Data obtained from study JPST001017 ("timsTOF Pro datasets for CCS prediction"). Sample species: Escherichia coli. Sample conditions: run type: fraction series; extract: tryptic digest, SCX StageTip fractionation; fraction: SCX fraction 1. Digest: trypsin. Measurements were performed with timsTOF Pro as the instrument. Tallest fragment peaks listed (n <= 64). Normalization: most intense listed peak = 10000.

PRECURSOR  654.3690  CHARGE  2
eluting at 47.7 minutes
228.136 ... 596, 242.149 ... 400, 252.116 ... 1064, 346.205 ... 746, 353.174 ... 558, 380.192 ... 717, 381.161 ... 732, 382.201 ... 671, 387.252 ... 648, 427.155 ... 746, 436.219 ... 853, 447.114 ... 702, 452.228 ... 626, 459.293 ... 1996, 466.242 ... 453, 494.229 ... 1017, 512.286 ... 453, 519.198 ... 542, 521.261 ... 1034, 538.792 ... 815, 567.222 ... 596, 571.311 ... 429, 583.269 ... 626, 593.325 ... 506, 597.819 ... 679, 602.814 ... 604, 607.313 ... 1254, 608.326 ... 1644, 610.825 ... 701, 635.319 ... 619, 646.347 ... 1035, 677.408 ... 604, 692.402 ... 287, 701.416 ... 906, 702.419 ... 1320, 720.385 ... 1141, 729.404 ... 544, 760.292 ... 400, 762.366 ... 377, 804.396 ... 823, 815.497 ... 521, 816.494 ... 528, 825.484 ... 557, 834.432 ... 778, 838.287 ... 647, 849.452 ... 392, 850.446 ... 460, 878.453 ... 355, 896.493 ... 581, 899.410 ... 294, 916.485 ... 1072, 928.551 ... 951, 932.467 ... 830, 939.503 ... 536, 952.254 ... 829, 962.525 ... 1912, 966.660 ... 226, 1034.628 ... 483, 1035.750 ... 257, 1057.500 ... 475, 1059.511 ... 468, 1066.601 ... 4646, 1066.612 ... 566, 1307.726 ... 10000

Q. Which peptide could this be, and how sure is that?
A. {"LEHNIIELQAK": "confident, 99%"}

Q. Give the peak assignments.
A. 346.205 y3; 380.192 b3; 459.293 y4; 466.242 a4; 494.229 b4; 571.311 y5-NH3; 597.819 y10(2+); 607.313 b5; 701.416 y6; 849.452 b7; 928.551 y8; 962.525 b8; 1307.726 parent

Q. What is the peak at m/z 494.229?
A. At m/z 494.229 the ion is b4, which denotes the first 4 residues (LEHN), charge 1+.

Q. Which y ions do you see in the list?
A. y3, y4, y6, y8 and y10.